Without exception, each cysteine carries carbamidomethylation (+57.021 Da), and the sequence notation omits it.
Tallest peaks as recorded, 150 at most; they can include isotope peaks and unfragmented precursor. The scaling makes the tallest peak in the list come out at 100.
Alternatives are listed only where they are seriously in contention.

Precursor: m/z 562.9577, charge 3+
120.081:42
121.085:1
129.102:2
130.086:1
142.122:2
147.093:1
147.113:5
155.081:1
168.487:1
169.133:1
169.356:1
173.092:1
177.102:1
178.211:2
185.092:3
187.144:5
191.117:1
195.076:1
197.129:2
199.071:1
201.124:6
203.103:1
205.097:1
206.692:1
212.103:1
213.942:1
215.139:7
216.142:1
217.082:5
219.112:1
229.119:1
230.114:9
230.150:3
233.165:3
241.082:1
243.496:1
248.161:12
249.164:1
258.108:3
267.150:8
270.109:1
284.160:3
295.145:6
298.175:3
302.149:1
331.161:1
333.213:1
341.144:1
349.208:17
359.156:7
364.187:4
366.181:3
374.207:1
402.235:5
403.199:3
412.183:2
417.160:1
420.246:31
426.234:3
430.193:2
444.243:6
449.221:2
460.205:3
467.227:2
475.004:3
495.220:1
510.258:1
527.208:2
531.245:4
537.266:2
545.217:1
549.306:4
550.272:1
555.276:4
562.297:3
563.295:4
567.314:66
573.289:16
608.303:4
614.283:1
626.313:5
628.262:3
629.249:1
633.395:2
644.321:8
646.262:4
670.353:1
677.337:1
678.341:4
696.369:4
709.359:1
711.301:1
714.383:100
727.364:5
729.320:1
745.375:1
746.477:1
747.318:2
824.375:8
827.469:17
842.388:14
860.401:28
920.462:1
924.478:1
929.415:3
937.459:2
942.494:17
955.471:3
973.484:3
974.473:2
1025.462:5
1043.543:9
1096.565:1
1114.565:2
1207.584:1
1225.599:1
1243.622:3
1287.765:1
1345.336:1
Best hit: LTTQEATDIFFATTK - confident
Elemental formula: C76H119N17O26
Error: +0.0 ppm
Backbone bonds with an ion: 12 of 14
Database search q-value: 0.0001
Neutral mass: 1685.851 Da
Fragment ions: immonium F at 120.08, immonium F 13C at 121.09, y(1)-H2O+ at 129.10, y(1)-NH3+ at 130.09, y(1)+ at 147.11, AT-H2O internal at 155.08, AT internal at 173.09, TT-H2O internal at 185.09, a(2)+ at 187.14, FA-CO internal at 191.12, b(2)-H2O+ at 197.13, TD-H2O internal at 199.07, DI-CO internal at 201.12, TT internal at 203.10, TQ-H2O internal at 212.10, b(2)+ at 215.14, b(2)+ 13C at 216.14, TD internal at 217.08, FA internal at 219.11, DI internal at 229.12, TQ internal at 230.11, y(2)-H2O+ at 230.15, y(2)+ at 248.16, y(2)+ 13C at 249.16, QE internal at 258.11, FF-CO internal at 267.15, y(5)++ at 284.16, FF internal at 295.15, b(3)-H2O+ at 298.18, TTQ internal at 331.16, TQE-H2O internal at 341.14, y(3)+ at 349.21, TQE internal at 359.16, FFA internal at 366.18, y(4)-H2O+ at 402.24, EATD internal at 417.16, y(4)+ at 420.25, b(4)-H2O+ at 426.23, TQEA internal at 430.19, b(4)+ at 444.24, TTQE internal at 460.21, FFAT internal at 467.23, y(5)-H2O+ at 549.31, b(5)-H2O+ at 555.28, y(5)+ at 567.31, b(5)+ at 573.29, b(6)-H2O+ at 626.31, b(6)+ at 644.32, y(12)-H2O++ at 677.34, y(6)-H2O+ at 696.37, y(6)+ at 714.38, b(7)-H2O+ at 727.36, b(7)+ at 745.38, y(7)+ at 827.47, b(8)-H2O+ at 842.39, b(8)+ at 860.40, y(8)-H2O+ at 924.48, y(8)+ at 942.49, b(9)-H2O+ at 955.47, b(9)+ at 973.48, y(9)+ at 1043.54, y(10)-H2O+ at 1096.57, y(11)+ at 1243.62

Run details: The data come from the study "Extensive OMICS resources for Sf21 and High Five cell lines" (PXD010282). Organisms in this study: Spodoptera frugiperda and Trichoplusia ni. Sample details: strain: High Five; material: cells; extract: tryptic peptides, high pH reversed-phase prefractionated; method: MaxQuant Andromeda peak list, HCD FTMS. Digestion: trypsin. Fragment m/z values are singly charged equivalents where a charge could be assigned, and as recorded otherwise.